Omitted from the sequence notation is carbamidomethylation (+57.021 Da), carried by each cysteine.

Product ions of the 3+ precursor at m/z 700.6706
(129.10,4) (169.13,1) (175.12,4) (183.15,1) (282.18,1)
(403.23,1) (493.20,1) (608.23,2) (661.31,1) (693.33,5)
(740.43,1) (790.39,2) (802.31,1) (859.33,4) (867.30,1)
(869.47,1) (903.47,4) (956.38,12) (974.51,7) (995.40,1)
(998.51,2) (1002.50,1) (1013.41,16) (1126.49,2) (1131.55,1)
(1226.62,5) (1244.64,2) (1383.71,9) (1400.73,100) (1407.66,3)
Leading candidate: KYSWGAPLAIGPGGHDACDK
Chance of being right: 99%
Runners-up: nothing close
Calculated mass: 2098.9895 Da | Precursor mass error: +0.2 ppm | Explained intensity: 33% | Bond coverage: 10 of 19 | Observed mass: 2098.990 Da | Order not fixed by the main ion series: K1-A6, G14-H15, A17-K20
Peak labels:
(129.10,4) [y1-H2O] (169.13,1) [?] (175.12,4) [?] (183.15,1) [?] (282.18,1) [int(APL)]
(403.23,1) [?] (493.20,1) [y4] (608.23,2) [y5] (661.31,1) [?] (693.33,5) [b6]
(740.43,1) [?] (790.39,2) [b7] (802.31,1) [y7] (859.33,4) [y8] (867.30,1) [?]
(869.47,1) [?] (903.47,4) [b8] (956.38,12) [y9] (974.51,7) [b9] (995.40,1) [y10-H2O]
(998.51,2) [?] (1002.50,1) [?] (1013.41,16) [y10] (1126.49,2) [y11] (1131.55,1) [?]
(1226.62,5) [?] (1244.64,2) [?] (1383.71,9) [?] (1400.73,100) [?] (1407.66,3) [y14]

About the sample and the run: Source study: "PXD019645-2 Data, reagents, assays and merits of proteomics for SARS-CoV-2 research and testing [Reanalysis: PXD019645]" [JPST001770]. Peptides were generated by digestion with trypsin. Mass spectrometer used: Orbitrap Fusion Lumos.